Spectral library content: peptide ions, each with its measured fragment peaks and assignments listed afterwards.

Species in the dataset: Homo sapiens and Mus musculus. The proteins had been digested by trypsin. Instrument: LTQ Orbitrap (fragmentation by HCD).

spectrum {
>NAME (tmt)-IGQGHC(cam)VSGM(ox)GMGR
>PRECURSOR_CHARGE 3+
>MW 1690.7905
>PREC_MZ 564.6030
        Mass    Intensity        label
     110.071          813       imm. H
     112.087           25   imm. R-NH3
     133.043          185  imm. C(cam)
     155.093           33
     156.077          128
     158.092           76       y1-NH3
     167.092          142
     172.108           22
     175.119          119           y1
     178.350           75
     179.092           25
     195.087           33
     198.087           23
     215.084           35
     215.113           65       y2-NH3
     230.170          259    whole tag
     232.111          137
     232.140           32           y2
     248.180           31
     258.108           80
     260.106           24
     285.119           26
     298.097           31
     315.259           77           a1
     329.127           18
     338.709           27
     339.200          159
     340.161           46
     343.254          107           b1
     346.154           34       y3-NH3
     347.714          828
     359.213           36
     361.711          317         b5++
     363.180           23           y3
     370.224          209
     376.275          128
     386.149           20
     387.755           30
     396.222          260
     400.276          124           b2
     403.176           42       y4-NH3
     416.159           27
     417.302           80
     418.723           34
     420.202          145           y4
     427.729          290
     430.250           33
     432.721           21     b6-H2O++
     433.213           26     b6-NH3++
     441.726          161         b6++
     445.756           28
     447.313           30
     475.208           25
     477.263           32
     486.213           24
     491.260           27         b7++
     500.339          156           a3
     503.238           50     y5-CH4SO
     513.334           51
     525.771           30     b8-H2O++
     528.334          463           b3
     530.277           19
     534.244           30
     541.366           29
     543.233           32
     545.362           31
     554.281           21     b9-H2O++
     557.361          113           a4
     559.258           32
     560.260          221     y6-CH4SO
     567.345           18       b4-H2O
     568.329           49       b4-NH3
     584.353           33
     585.356          999           b4
     619.361           21
     620.268           28
     624.258           32           y6
     629.281           29
     630.265           29
     644.319          104
     647.292          774     y7-CH4SO
     678.425           24
     694.419          186           a5
     696.266           20
     711.289          109           y7
     713.366           57
     722.414          245           b5
     728.349           27
     746.360          428     y8-CH4SO
     771.437           31
     789.366           56
     810.358           54           y8
     863.428           19
     888.379           27
     889.364           40
     901.427           29
     906.390          473     y9-CH4SO
     969.504           22
     970.389           35           y9
    1100.470           26    y11-CH4SO
}
Certainty: 99%

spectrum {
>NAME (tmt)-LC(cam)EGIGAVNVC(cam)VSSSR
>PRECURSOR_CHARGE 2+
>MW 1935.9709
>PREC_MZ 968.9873
        Mass    Intensity        label
     110.071          114
     112.087           99   imm. R-NH3
     115.086           42
     133.043           59  imm. C(cam)
     136.075           63
     138.055           46
     158.092           95       y1-NH3
     171.112           50
     173.128           43
     173.149           63
     175.119          306           y1
     176.160           51
     176.166           77
     178.345          494
     178.352          473
     186.124           47
     186.153           68
     188.159           66
     188.165           80
     190.130           38
     201.123           38
     214.118           74
     226.118           58
     227.113           40
     228.134           67 GIG internal
     230.170          999    whole tag
     230.176          344
     232.111           85
     245.124           75       y2-NH3
     248.180           85
     260.106          114
     262.150           43           y2
     283.140           38
     285.155           49 AVN internal
     288.203           68
     301.244           40
     313.186           39 VNV internal
     315.259          127           a1
     315.264          108
     317.202          104
     329.127           36
     329.238           57
     336.118           38
     343.255          137           b1
     347.101          124 C(cam)EG internal
     349.183           50           y3
     374.148           42 NVC(cam) internal
     376.275          160
     382.208           54
     400.276           88
     401.723           37
     419.189           48       y4-NH3
     430.232           86
     432.189           46
     436.214           76           y4
     448.242           79
     460.186           58 C(cam)EGI internal
     475.293          123           a2
     499.345           52
     503.289          165           b2
     519.279           93
     535.283           85           y5
     604.335          129           a3
     611.348           47
     620.326           85
     632.328          179           b3
     689.350          386           b4
     695.312          106           y6
     701.380           42
     719.397           52
     772.296           37
     774.440          171           a5
     802.434          188           b5
     834.421          158
     859.456          332           b6
     891.396           68       y8-NH3
     902.497           95           a7
     908.426           60           y8
     930.492          445           b7
     963.463           70
    1001.566           66           a8
    1007.491           48           y9
    1029.557          160           b8
    1078.524           66          y10
    1092.507           78
    1104.483           36
    1135.549          281          y11
    1143.602          238           b9
    1221.549           60
    1242.666           51          b10
    1248.633           72          y12
    1305.652          271          y13
    1434.699           65          y14
    1503.725           43
    1594.724          216          y15
    1707.805           77
    1760.842           44
    1778.846          391
    1782.852          123
    1803.460           36
}
Certainty: 99%

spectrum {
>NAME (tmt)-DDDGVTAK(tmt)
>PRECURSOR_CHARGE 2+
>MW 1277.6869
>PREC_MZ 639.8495
        Mass    Intensity        label
     110.071           49
     136.076           32
     141.066          109
     142.050           24
     143.118           32
     158.092          169
     173.149           61
     175.119           51
     175.156           41
     178.347          141
     181.133           66
     185.092           30
     186.153           73
     188.159           91
     195.076           30
     197.128           31
     208.144           26
     209.128          743
     213.087           89
     218.150           27
     226.155           30
     230.077           39
     230.170          999    whole tag
     236.139           66
     237.123          402
     247.196           32
     248.180          203
     253.165           89
     254.149          309
     271.176          178
     273.212           74
     282.144           89
     288.082           22 DDG internal
     293.076           63
     307.176           27
     310.103           22
     313.243           43
     337.190           41
     345.197          185           b1
     352.150          211
     359.213           51
     376.212           26
     376.275          652           y1
     379.161           57
     380.145           31
     386.260           25
     388.239           44
     396.187           69
     397.171           27
     416.207           95
     421.171           45
     447.313          153           y2
     448.182           63
     460.224          267           b2
     465.208           52
     493.203           66
     503.266           80
     504.334           24
     506.280           31
     539.338          781
     548.360          231           y3
     575.250          566           b3
     607.831           28
     619.327           25
     630.843           27   prec-H2O++
     632.271          343           b4
     636.353           48
     637.337           36
     647.428           34           y4
     654.364          217
     664.349           37
     703.345          324           a5
     704.449          243           y5
     705.281           41
     706.265           25
     731.339          239           b5
     733.406           39
     751.417          499
     788.362           62
     804.392           45           a6
     814.376          102       b6-H2O
     819.475          107           y6
     832.386          135           b6
     848.432           25
     865.460           55
     875.431           30           a7
     885.413           38       b7-H2O
     903.424           87           b7
     921.435           65
     934.503           71           y7
     980.486           61
     991.453           24
    1049.528           63
    1103.548           38
    1104.546           45
    1106.554           46
    1120.566          121
    1121.564          158
    1123.574          129
    1124.570          142
}
Certainty: 99%

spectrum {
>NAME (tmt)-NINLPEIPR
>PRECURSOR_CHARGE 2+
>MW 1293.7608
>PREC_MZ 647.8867
        Mass    Intensity        label
     110.071          125
     112.087           60   imm. R-NH3
     115.086           56
     116.070           27
     120.081          108
     136.075           89
     140.082           88
     143.118           25
     157.108           27       y1-H2O
     158.092          119       y1-NH3
     159.092           32
     173.149           50
     175.119          490           y1
     176.159           44
     178.345          142
     178.351          346
     186.153           46
     188.159           80
     199.107           75 PE-CO internal
     200.139           31 IN-CO internal
     211.143           30  LP internal
     212.102           30
     212.139           93
     227.102          293  PE internal
     228.134           83  IN internal
     230.150           43
     230.170          697    whole tag
     235.119           41
     247.196           31
     248.180          116
     255.145          669       y2-NH3
     271.176           39
     272.171          425           y2
     273.212           49
     279.183           57
     286.174           52
     287.191           31
     312.190           42
     316.218          127           a1
     320.204           26
     331.218           32
     340.186          174 LPE internal
     342.177           30
     342.715           31
     343.254           26
     344.213          543           b1
     345.197           52
     358.229           29
     368.229           88       y3-NH3
     376.276          217
     385.255          469           y3
     396.187           34
     400.275           27
     429.302          199           a2
     457.297          272           b2
     468.276           41
     474.324           38
     475.344           35
     489.359           30
     506.317           32
     514.298           35           y4
     522.302           27
     530.312           97
     543.346           73           a3
     545.295           30
     546.380           57
     554.313           26       b3-NH3
     557.281           25
     571.340          875           b3
     594.324           68       y5-NH3
     611.350          358           y5
     614.875           36
     639.373          215   prec-NH3++
     656.429          260           a4
     667.397           54       b4-NH3
     684.423          850           b4
     724.433          142           y6
     759.442           37
     764.449           27       b5-NH3
     781.477           39           b5
     821.450           80       y7-NH3
     838.476          299           y7
     848.457           55
     849.445           51
     865.488           44
     866.468           26
     882.524          225           a6
     893.492           86       b6-NH3
     910.519          757           b6
     951.560          239           y8
     961.545           47
     995.607           82           a7
    1006.572           25       b7-NH3
    1023.602          150           b7
    1048.578           51
    1065.602          237
    1119.613          124
    1122.620           49
    1136.639          999
    1139.649          416
}
Certainty: 99%